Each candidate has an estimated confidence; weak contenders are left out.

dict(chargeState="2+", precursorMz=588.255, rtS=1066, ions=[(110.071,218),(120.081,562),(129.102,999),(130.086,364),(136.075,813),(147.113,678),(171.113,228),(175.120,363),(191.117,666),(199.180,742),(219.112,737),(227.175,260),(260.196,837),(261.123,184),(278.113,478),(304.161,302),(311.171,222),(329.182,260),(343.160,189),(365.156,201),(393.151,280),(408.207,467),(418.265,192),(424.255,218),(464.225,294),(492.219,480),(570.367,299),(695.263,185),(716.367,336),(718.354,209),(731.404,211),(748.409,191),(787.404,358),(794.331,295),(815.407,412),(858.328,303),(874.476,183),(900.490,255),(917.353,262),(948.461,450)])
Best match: AFVYM[Oxidation]EDER
Confidence in the match: secure, 99%
Mods: oxidation on M5; Formula: C51H74N12O18S; Matched intensity: 28%; Bonds covered: 5 of 8; Measured neutral mass: 1174.495 Da; Specificity: one end was not made by the enzyme; Order not fixed by the main ion series: A1-F2, M5-D7
Fragment annotation: {"175.120": "y(1) +R", "304.161": "y(2) +E", "695.263": "y(5) +M[Oxidation]ED", "858.328": "y(6) +Y", "219.112": "b(2) +AF", "794.331": "y(6)-CH4SO", "191.117": "a(2)", "120.081": "imm. F", "136.075": "imm. Y"}

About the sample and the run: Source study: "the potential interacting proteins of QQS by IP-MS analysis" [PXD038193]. The sample was sourced from Arabidopsis thaliana. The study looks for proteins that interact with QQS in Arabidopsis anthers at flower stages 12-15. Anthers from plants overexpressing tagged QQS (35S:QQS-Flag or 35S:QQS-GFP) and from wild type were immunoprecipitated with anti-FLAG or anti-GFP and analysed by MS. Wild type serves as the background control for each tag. Conditions of this sample: material: anthers; time: flower stage 12-15; genotype: wild type; extract: anti-FLAG immunoprecipitation. The proteins underwent trypsin digestion. Measured on LTQ (HCD).